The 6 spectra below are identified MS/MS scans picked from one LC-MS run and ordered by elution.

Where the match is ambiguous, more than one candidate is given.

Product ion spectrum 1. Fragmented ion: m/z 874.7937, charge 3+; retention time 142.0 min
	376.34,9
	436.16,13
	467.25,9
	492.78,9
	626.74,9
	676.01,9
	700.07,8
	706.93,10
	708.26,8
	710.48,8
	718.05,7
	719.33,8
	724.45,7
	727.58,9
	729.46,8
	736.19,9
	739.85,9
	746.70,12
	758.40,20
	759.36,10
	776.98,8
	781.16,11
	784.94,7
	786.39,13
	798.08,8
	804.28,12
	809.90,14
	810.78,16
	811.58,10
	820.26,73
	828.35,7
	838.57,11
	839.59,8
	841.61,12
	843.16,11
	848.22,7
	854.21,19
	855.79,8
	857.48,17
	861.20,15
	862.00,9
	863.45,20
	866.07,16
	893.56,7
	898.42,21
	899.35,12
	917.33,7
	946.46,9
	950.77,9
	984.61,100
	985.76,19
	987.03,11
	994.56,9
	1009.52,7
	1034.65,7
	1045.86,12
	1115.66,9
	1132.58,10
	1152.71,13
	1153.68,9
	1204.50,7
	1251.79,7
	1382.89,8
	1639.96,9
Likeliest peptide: (tmt)-QVVSDLIPAPVAASFSQESYER
P(correct): 0.90
Fragment matches: 467.25 y3, 492.78 b7++, 710.48 b12++, 736.19 y13++, 758.40 b5, 759.36 b5 isotope, 820.26 y15++, 854.21 b15-H2O++, 863.45 b15++, 898.42 y7, 899.35 y7 isotope, 984.61 b7, 985.76 b7 isotope, 1132.58 y9, 1152.71 b9, 1153.68 b9 isotope

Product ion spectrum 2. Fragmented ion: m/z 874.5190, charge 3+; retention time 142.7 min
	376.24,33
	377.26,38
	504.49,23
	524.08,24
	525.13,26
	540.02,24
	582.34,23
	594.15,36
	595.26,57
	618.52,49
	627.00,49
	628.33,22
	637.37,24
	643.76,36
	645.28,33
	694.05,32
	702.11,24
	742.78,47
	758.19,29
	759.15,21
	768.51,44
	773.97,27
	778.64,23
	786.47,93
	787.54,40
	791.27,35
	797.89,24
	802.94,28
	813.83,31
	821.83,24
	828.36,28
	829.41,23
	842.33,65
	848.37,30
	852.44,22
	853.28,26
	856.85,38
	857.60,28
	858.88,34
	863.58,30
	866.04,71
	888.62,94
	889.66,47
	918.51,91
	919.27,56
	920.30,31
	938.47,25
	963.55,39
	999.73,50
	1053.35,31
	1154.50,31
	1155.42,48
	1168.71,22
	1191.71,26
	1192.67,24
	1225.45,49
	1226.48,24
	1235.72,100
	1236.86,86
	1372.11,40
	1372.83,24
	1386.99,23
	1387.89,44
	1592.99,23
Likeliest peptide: (tmt)-EGVLASPPPPVLPLHPLGYGLLR
P(correct): 0.85
Fragment matches: 618.52 y11++, 628.33 b4, 637.37 b11++, 694.05 b12++, 742.78 b13++, 786.47 b6, 787.54 b6 isotope, 791.27 y7, 821.83 y15++, 888.62 y8, 889.66 y8 isotope, 918.51 y17++, 1235.72 y11, 1236.86 y11 isotope, 1386.99 b12

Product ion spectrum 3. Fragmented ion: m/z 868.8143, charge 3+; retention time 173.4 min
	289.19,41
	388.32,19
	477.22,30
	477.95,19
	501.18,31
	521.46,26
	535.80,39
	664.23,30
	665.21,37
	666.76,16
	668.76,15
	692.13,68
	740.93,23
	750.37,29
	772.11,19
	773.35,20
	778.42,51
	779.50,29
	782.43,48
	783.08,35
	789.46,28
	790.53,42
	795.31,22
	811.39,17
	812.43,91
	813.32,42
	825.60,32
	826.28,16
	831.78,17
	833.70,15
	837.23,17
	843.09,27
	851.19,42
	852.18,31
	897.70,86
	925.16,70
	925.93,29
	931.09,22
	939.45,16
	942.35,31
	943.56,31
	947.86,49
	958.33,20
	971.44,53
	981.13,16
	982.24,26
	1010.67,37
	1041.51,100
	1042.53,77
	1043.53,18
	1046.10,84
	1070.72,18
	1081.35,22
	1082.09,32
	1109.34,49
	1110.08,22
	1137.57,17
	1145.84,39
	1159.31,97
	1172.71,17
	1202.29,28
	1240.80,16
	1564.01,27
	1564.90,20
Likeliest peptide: (tmt)-SDPNSLVVPILTEQAFYIVGGR
P(correct): 0.98
Fragment matches: 289.19 y3, 388.32 y4, 501.18 y5, 521.46 b8++, 664.23 y6, 782.43 y14++, 811.39 y7, 897.70 b15++, 942.35 b7, 971.44 b16++, 1010.67 y9, 1041.51 b8, 1042.53 b8 isotope, 1109.34 b18++, 1240.80 y11, 1564.01 y14, 1564.90 y14 isotope

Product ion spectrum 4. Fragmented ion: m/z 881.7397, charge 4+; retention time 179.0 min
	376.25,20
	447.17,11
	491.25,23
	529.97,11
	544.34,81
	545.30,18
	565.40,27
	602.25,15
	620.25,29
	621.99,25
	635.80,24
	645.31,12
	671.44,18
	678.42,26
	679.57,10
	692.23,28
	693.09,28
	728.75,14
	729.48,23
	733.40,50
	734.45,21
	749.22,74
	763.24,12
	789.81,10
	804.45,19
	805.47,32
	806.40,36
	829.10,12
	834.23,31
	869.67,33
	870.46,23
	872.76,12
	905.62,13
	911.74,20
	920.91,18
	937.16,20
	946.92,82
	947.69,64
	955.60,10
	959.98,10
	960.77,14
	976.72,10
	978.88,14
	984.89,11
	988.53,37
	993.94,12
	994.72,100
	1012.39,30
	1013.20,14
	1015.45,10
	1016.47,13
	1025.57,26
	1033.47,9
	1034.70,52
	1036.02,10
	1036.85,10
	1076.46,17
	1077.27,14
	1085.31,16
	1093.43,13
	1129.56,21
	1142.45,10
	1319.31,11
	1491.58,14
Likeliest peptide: (tmt)-WISLDTLALITPTAVYHWPLDGDATPAK(tmt)
P(correct): 0.90
Fragment matches: 376.25 y1, 447.17 y2, 544.34 y3, 545.30 y3 isotope, 645.31 y4, 729.48 b4, 994.72 b16++, 1034.70 y17++, 1085.31 y18++, 1129.56 b8

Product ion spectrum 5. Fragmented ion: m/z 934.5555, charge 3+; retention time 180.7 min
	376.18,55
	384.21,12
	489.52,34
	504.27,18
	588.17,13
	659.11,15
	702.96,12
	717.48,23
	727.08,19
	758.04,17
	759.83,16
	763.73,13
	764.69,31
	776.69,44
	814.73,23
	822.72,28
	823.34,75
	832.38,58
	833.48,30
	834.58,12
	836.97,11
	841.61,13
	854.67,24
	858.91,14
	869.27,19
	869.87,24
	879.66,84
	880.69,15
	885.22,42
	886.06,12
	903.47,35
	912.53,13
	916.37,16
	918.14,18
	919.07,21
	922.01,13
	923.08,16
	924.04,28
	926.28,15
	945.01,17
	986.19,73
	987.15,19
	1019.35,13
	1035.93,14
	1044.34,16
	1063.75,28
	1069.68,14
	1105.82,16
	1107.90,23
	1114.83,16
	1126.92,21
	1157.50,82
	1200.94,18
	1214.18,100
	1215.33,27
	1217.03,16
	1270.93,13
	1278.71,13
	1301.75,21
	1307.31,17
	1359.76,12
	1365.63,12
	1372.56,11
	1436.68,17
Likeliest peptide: (tmt)-QILNSAIVM(ox)TSQLLLVDEVLK(tmt)
P(correct): 0.90
Fragment matches: 376.18 y1, 489.52 y2, 588.17 y3, 659.11 b10++, 717.48 y4, 823.34 b13++, 832.38 y5, 833.48 y5 isotope, 879.66 b14++, 1107.90 b18++, 1157.50 y8 or b19++, 1214.18 b20++, 1270.93 y9

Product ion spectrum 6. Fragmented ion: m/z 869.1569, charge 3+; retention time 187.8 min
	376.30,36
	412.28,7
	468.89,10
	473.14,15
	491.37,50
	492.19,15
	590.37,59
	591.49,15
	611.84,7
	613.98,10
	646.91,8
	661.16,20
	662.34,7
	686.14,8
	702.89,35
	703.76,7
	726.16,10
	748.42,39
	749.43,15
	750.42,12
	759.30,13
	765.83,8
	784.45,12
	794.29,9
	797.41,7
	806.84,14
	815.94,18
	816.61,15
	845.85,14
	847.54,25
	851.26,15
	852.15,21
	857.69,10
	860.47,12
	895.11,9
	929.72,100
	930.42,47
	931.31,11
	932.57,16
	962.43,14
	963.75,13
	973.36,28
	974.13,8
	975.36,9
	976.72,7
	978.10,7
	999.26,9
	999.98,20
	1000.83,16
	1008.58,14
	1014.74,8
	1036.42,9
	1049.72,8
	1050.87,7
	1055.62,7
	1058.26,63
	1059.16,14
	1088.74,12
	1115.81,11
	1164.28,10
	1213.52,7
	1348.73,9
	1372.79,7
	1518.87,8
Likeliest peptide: (tmt)-IEVTFDIDANGILQVSAVDK(tmt)
P(correct): 0.90
Fragment matches: 376.30 y1, 491.37 y2, 492.19 y2 isotope, 590.37 y3, 591.49 y3 isotope, 702.89 b11++, 748.42 y5, 749.43 y5 isotope, 759.30 b12++, 815.94 b13++, 847.54 y6, 929.72 b15++, 973.36 b16++, 1008.58 b17++, 1058.26 b18++, 1088.74 y8, 1115.81 b19++, 1372.79 y11

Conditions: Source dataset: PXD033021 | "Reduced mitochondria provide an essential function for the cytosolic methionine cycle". The analysed material came from Paratrimastix pyriformis. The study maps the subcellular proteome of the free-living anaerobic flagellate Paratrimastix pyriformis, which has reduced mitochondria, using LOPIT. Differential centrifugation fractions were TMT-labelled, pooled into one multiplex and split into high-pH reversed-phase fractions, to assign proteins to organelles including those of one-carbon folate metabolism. Sample details: material: cells; tmt channels: differential centrifugation subcellular fractions (LOPIT). The proteins were cleaved with trypsin. Mass spectrometer: Orbitrap Fusion. Fragmentation method: CID. MS2 resolution: low (0.5 m/z tolerance).